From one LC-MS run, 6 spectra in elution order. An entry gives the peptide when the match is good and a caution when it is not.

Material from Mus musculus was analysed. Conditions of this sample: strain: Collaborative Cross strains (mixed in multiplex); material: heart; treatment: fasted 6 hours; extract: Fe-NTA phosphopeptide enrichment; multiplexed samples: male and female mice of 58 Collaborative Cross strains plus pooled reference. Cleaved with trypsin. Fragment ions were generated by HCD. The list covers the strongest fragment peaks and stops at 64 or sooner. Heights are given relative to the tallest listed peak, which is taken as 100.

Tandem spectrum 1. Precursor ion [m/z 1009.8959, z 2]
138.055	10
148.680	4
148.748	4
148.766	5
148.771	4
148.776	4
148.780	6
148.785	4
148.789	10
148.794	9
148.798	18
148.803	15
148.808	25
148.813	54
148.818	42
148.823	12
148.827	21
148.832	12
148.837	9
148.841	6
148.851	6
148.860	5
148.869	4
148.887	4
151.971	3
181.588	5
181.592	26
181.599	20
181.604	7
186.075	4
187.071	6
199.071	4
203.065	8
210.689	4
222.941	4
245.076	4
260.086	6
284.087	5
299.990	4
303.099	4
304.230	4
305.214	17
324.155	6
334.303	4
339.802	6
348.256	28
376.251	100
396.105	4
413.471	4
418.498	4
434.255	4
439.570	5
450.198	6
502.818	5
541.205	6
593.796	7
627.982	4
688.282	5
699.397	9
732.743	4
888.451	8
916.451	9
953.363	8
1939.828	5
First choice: [+304.2071]-APPEGC[+57.0215]VS[+79.9663]EDEGEGDS (possible)
Fragment annotation: 203.07 = y2-H2O | 260.09 = y3-H2O | 305.21 = cleaved tag | 324.16 = int PPE | 348.26 = a1 | 376.25 = b1 | 541.21 = int PPEGC[+57.0215] | 699.40 = b4 | 888.45 = a6 | 916.45 = b6

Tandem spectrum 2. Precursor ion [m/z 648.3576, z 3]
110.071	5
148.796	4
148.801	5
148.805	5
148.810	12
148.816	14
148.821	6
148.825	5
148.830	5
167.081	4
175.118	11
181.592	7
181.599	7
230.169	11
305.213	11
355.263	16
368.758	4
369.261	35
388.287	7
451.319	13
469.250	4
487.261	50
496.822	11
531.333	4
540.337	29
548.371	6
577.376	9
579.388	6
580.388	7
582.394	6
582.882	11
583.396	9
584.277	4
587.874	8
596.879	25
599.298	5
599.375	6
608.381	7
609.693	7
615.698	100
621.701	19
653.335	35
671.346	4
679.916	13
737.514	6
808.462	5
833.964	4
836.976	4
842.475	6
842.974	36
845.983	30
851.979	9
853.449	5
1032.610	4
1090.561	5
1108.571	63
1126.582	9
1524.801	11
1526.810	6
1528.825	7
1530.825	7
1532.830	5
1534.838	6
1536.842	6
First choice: [+304.2071]-K[+304.2071]PSASLPS[+79.9663]PSGAR (confident)
Fragment annotation: 175.12 = y1 | 305.21 = cleaved tag | 369.26 = b1++ | 469.25 = y5-H2O | 487.26 = y5 | 496.82 = b4++ | 531.33 = b5-H2O++ | 540.34 = b5++ | 587.87 = b6-H2O++ | 596.88 = b6++ | 615.70 = prec-H3PO4+++ | 653.34 = y7-H3PO4 | 679.92 = b8-H3PO4++ | 737.51 = b1 | 853.45 = y9-H3PO4 | 1108.57 = y12-H3PO4

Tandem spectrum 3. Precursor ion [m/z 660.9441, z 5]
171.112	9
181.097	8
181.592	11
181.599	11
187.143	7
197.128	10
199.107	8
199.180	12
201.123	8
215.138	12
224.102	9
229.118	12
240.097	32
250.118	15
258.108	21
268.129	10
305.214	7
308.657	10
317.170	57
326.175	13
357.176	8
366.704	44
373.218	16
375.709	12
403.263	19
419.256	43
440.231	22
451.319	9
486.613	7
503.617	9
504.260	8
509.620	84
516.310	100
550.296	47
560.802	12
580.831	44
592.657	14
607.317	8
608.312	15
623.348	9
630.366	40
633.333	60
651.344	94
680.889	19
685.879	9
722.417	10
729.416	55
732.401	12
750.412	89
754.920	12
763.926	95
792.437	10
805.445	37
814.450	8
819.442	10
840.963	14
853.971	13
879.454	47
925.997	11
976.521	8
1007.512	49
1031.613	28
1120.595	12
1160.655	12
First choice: [+304.2071]-NMTVEQLLTGSPTS[+79.9663]PTVEPEK[+304.2071]PTR (probable)
Fragment annotation: 171.11 = int PT-CO | 181.10 = int PT-H2O | 187.14 = int LT-CO | 197.13 = int LT-H2O | 199.11 = int PT | 201.12 = int TV | 215.14 = int LT | 229.12 = int VE | 240.10 = int EQ-H2O | 258.11 = int EQ | 305.21 = cleaved tag | 357.18 = int VEQ | 373.22 = y3 | 403.26 = y4++ | 419.26 = b1 | 486.61 = y10+++ | 516.31 = y6++ | 550.30 = b2 | 580.83 = y7++ | 608.31 = y13+++ | 623.35 = a3 | 630.37 = y8++ | 633.33 = b3-H2O | 651.34 = b3 | 680.89 = y9++ | 722.42 = a4 | 729.42 = y10++ | 732.40 = b4-H2O | 750.41 = b4 | 763.93 = y11-H3PO4++ | 814.45 = y12-H3PO4++ | 879.45 = b5 | 1007.51 = b6 | 1031.61 = y6 | 1120.60 = b7 | 1160.66 = y7

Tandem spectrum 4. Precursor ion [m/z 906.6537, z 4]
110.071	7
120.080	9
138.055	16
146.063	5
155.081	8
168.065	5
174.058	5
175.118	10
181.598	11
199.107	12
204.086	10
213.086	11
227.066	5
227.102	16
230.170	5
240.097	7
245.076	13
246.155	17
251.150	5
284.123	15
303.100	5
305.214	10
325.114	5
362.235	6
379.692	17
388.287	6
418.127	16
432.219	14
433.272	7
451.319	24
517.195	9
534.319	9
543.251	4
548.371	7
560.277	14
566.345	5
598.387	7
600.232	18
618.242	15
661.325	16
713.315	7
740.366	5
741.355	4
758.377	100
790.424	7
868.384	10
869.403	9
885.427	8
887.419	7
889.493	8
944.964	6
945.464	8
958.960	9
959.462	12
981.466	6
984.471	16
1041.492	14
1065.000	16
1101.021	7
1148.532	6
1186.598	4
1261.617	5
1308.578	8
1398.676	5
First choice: [+42.0106]-MEDVTLHIVERPYSGFPDASS[+79.9663]EGPEPTQGEAR (possible) / [+42.0106]-MEDVTLHIVERPYSGFPDAS[+79.9663]SEGPEPTQGEAR (possible)
Fragment annotation, assuming the first: 110.07 = imm. H | 120.08 = imm. F | 146.06 = a1 | 155.08 = int GP | 174.06 = b1 | 175.12 = y1 | 199.11 = int PT | 213.09 = int PD | 227.07 = int ED-H2O | 227.10 = int PE | 245.08 = int ED | 246.16 = y2 | 251.15 = int LH | 284.12 = int PDA | 303.10 = b2 | 379.69 = y7++ | 418.13 = b3 | 432.22 = y4 | 517.20 = b4 | 543.25 = y5-NH3 | 560.28 = y5 | 600.23 = b5-H2O | 618.24 = b5 | 661.33 = y6 | 713.32 = b6-H2O | 740.37 = y7-H2O | 741.36 = y7-NH3 | 758.38 = y7 | 868.38 = b7 | 869.40 = y8-H2O | 885.43 = b15++ | 887.42 = y8 | 958.96 = b16++ | 959.46 = b16++ 13C | 981.47 = b8 | 984.47 = y9 | 1041.49 = y10 | 1065.00 = b18++

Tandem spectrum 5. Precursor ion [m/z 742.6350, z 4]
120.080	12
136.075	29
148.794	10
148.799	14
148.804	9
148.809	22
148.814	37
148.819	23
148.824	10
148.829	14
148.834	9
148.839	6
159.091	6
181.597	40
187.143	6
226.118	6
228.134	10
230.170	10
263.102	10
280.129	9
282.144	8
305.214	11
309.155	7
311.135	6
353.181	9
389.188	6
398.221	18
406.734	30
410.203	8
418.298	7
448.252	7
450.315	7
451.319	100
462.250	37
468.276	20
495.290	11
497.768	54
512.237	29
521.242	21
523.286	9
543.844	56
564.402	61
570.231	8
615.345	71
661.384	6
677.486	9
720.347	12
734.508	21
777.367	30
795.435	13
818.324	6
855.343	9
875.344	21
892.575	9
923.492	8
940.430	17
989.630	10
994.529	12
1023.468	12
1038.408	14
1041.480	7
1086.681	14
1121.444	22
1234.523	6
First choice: [+304.2071]-SDS[+79.9663]SGGYTLSDVIQSPPSAGLLK[+304.2071] (possible) / [+304.2071]-SDSS[+79.9663]GGYTLSDVIQSPPSAGLLK[+304.2071] (unlikely) / [+304.2071]-S[+79.9663]DSSGGYTLSDVIQSPPSAGLLK[+304.2071] (unlikely)
Fragment annotation, assuming the first: 136.08 = imm. Y | 282.14 = int SPP | 305.21 = cleaved tag | 353.18 = int PPSA | 410.20 = int QSPP | 451.32 = y1 | 523.29 = int PPSAGL | 543.84 = y8++ | 564.40 = y2 | 677.49 = y3 | 720.35 = b5-H3PO4 | 734.51 = y4 | 777.37 = b6-H3PO4 | 818.32 = b5 | 875.34 = b6 | 892.58 = y6 | 940.43 = b7-H3PO4 | 989.63 = y7 | 1038.41 = b7 | 1041.48 = b8-H3PO4 | 1086.68 = y8 | 1121.44 = b8-H2O | 1234.52 = b9-H2O

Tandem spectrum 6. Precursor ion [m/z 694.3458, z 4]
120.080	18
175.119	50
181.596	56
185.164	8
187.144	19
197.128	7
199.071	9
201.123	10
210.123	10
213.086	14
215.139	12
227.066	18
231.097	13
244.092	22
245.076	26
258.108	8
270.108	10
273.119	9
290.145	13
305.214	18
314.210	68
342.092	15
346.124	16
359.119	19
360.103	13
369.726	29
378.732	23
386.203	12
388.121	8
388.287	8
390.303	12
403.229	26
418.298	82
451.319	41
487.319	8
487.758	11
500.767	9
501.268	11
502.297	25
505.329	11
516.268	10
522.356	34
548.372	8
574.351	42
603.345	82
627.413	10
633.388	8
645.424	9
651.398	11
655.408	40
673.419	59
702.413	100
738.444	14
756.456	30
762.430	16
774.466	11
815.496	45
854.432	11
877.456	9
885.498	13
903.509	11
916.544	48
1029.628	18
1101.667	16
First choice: [+304.2071]-LSS[+79.9663]VTEDEDQDAALTIVTVLDR (probable) / [+304.2071]-LS[+79.9663]SVTEDEDQDAALTIVTVLDR (unlikely)
Fragment annotation, assuming the first: 175.12 = y1 | 187.14 = int LT-CO | 197.13 = int LT-H2O | 201.12 = int VT | 213.09 = int TE-H2O | 215.14 = int LT | 227.07 = int ED-H2O | 231.10 = int TE | 244.09 = int DQ | 245.08 = int ED | 258.11 = int DAA | 273.12 = y2-NH3 | 290.15 = y2 | 305.21 = cleaved tag | 342.09 = int DED-H2O | 346.12 = int TED | 359.12 = int DQD | 360.10 = int DED | 386.20 = y3-NH3 | 390.30 = a1 | 403.23 = y3 | 418.30 = b1 | 487.32 = b2-H2O | 502.30 = y4 | 505.33 = b2 | 574.35 = b3-H3PO4 | 603.35 = y5 | 673.42 = b4-H3PO4 | 702.41 = y6 | 774.47 = b5-H3PO4 | 815.50 = y7 | 854.43 = b5-H2O | 903.51 = b6-H3PO4 | 916.54 = y8 | 1029.63 = y9